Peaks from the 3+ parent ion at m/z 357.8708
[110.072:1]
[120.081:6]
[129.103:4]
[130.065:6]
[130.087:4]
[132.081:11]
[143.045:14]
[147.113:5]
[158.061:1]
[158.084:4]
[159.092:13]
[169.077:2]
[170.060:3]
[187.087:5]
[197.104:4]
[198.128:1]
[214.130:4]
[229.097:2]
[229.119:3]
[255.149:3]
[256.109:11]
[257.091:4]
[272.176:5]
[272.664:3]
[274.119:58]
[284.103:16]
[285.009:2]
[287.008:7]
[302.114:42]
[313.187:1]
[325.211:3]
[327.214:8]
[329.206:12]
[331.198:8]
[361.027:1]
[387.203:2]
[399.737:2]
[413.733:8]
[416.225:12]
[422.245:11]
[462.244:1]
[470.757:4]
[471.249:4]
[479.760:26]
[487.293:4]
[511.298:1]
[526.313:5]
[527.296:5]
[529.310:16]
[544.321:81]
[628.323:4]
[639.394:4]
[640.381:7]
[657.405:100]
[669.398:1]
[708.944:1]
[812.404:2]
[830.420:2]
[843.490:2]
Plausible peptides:
1) LN[Deamidated]WLGRPSK, probability 99%
Error: +3.1 ppm
Explained intensity: 73%
Bond coverage: 6 of 8
From protein: Ras-related protein Rab-40A-like (RAB40AL, P0C0E4)
Species: Homo sapiens
Residues whose order the peaks leave open: G5-R6, P7-S8
Labelled peaks:
  129.103 y1-H2O
  130.087 y1-NH3
  147.113 y1
  159.092 imm. W
  214.130 internal-GR
  229.119 b2
  272.664 y5^2
  274.119 internal-N[Deamidated]W-CO
  302.114 internal-N[Deamidated]W
  313.187 y3-H2O
  327.214 internal-LGR
  329.206 y6^2
  331.198 y3
  387.203 a3
  413.733 y7-NH3^2
  422.245 y7^2
  470.757 y8-H2O^2
  471.249 y8-NH3^2
  479.760 y8^2
  526.313 y5-H2O
  527.296 y5-NH3
  544.321 y5
  639.394 y6-H2O
  640.381 y6-NH3
  657.405 y6
  843.490 y7

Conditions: Organism: Homo sapiens. Digested with trypsin. Fragmentation mode: HCD.